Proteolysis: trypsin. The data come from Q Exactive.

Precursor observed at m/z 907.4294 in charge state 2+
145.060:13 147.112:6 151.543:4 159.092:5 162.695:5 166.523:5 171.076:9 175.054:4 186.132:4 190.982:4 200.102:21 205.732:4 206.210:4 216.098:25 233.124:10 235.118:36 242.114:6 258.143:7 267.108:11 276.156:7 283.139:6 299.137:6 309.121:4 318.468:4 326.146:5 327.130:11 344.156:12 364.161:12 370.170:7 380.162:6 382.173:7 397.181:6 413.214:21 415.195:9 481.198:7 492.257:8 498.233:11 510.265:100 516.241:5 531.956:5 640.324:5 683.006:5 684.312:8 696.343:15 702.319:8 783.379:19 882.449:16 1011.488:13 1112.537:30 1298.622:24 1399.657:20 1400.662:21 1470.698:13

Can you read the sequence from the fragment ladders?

The neutral mass is 1812.844 Da for the 2+ precursor at m/z 907.4294.

y ladder, read from the C-terminal end, beginning with water plus a proton (19.018):
y1 147.112: +128.094 = K
y2 276.156: +129.044 = E
y3 413.214: +137.058 = H
y4 510.265: +97.051 = P
y5 696.343: +186.078 = W
y6 783.379: +87.036 = S
y7 882.449: +99.070 = V
y8 1011.488: +129.039 = E
y9 1112.537: +101.049 = T
y10 1298.622: +186.085 = W
y11 1399.657: +101.035 = T
y12 1470.698: +71.041 = A
From the last y ion up to MH+: 343.15 = a gap, not read here

b ladder, starting at 1.007 for a proton, read from the N-terminus:
b2 145.060: +144.053 = a mass that would fit G + S
b3 216.098: +71.038 = A
b4 344.156: +128.058 = Q
b5 415.195: +71.039 = A
b6 516.241: +101.046 = T
b7 702.319: +186.078 = W

Together the steps give [144.053]AQATWTEVSWPHEK, with each open stretch written as its mass.

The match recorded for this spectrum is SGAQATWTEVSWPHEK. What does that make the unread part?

144.053 Da is SG, whose residues add up to 144.053.
Calculated mass 1812.843 Da; observed 1812.844 Da.

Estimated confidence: 99%
Annotation:
  145.060 b2
  147.112 y1
  159.092 imm. W
  200.102 int AQ
  216.098 b3
  235.118 int PH
  258.143 y2-H2O
  267.108 int HE
  276.156 y2
  326.146 b4-H2O
  327.130 b4-NH3
  344.156 b4
  364.161 int PHE
  397.181 b5-H2O
  413.214 y3
  415.195 b5
  492.257 y4-H2O
  498.233 b6-H2O
  510.265 y4
  516.241 b6
  684.312 b7-H2O
  696.343 y5
  702.319 b7
  783.379 y6
  882.449 y7
  1011.488 y8
  1112.537 y9
  1298.622 y10
  1399.657 y11
  1400.662 y11 isotope
  1470.698 y12